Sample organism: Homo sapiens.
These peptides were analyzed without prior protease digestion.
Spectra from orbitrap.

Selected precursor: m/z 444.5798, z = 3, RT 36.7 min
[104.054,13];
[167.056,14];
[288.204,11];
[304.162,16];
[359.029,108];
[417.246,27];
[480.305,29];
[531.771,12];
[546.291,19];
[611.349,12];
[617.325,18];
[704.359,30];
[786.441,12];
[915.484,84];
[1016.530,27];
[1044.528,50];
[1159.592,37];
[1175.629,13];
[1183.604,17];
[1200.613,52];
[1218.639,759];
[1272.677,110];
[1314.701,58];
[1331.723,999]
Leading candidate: unassigned
Neutral mass: 1330.718 Da